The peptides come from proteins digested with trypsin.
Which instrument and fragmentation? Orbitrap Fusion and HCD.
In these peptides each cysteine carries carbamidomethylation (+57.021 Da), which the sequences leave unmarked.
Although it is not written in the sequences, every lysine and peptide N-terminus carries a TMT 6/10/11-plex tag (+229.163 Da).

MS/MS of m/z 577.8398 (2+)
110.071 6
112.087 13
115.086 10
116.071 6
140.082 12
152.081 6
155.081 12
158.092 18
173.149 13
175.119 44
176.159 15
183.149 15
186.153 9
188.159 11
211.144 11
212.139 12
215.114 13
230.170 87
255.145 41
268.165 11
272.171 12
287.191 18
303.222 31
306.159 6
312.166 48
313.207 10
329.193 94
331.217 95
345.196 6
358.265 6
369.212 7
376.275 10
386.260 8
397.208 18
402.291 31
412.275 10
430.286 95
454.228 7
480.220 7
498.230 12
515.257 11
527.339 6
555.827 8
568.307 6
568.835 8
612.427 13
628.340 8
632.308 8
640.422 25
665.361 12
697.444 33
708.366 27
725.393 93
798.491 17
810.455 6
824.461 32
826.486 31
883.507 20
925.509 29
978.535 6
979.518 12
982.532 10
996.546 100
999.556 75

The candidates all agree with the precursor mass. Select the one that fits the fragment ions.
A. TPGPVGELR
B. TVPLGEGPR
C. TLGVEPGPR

B - TVPLGEGPR. Matches (b and y ions) = 3 for A, 14 for B and 7 for C.

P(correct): 99%
Fragment matches: [(112.087, "immonium R-NH3"), (155.081, "internal-GP"), (158.092, "y1-NH3"), (175.119, "y1"), (183.149, "internal-PL-CO"), (211.144, "internal-PL"), (230.170, "intact tag"), (255.145, "y2-NH3"), (268.165, "internal-PLG"), (272.171, "y2"), (303.222, "a1"), (306.159, "y6-NH3 2+"), (312.166, "y3-NH3"), (329.193, "y3"), (331.217, "b1"), (397.208, "internal-PLGE"), (402.291, "a2"), (412.275, "b2-H2O"), (430.286, "b2"), (454.228, "internal-PLGEG"), (498.230, "y5-NH3"), (515.257, "y5"), (527.339, "b3"), (568.835, "parent-H2O 2+"), (612.427, "a4"), (628.340, "y6"), (640.422, "b4"), (697.444, "b5"), (708.366, "y7-NH3"), (725.393, "y7"), (798.491, "a6"), (824.461, "y8"), (826.486, "b6"), (883.507, "b7")]